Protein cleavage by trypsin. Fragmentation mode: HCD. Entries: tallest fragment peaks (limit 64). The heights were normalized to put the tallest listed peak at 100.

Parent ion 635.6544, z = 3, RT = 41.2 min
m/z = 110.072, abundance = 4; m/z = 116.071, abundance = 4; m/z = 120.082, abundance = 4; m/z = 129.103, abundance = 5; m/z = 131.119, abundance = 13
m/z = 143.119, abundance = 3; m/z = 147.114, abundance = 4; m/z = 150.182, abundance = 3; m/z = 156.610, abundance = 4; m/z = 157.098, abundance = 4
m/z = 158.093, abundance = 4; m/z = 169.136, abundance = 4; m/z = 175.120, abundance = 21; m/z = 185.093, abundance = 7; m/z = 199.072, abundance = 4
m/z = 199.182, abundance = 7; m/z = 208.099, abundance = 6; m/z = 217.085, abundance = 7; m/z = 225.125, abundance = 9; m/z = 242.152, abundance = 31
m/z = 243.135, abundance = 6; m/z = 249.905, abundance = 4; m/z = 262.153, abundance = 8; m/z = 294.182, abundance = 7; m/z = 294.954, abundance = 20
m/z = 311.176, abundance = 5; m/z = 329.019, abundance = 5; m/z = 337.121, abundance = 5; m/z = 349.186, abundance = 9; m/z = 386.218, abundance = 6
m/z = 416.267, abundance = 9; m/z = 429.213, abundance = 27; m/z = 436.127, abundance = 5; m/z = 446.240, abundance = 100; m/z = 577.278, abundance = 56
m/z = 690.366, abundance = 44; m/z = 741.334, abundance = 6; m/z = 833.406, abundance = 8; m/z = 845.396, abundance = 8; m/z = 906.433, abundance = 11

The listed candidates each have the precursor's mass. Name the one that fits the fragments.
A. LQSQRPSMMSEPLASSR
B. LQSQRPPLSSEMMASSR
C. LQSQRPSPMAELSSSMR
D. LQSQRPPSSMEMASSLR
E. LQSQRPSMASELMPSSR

Answer E: LQSQRPSMASELMPSSR. Per candidate, the matched b and y ions number 4 for A, 4 for B, 2 for C, 2 for D and 8 for E.

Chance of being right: 99%
Peaks accounted for:
m/z 157.10: internal-PS-CO
m/z 158.09: y(1)-NH3
m/z 175.12: y(1)
m/z 185.09: internal-PS
m/z 199.07: internal-SE-H2O
m/z 217.09: internal-SE
m/z 225.13: b(2)-NH3
m/z 242.15: b(2)
m/z 243.14: internal-EL
m/z 262.15: y(2)
m/z 311.18: b(3)-H2O
m/z 349.19: y(3)
m/z 429.21: y(4)-NH3
m/z 446.24: y(4)
m/z 577.28: y(5)
m/z 690.37: y(6)
m/z 906.43: y(8)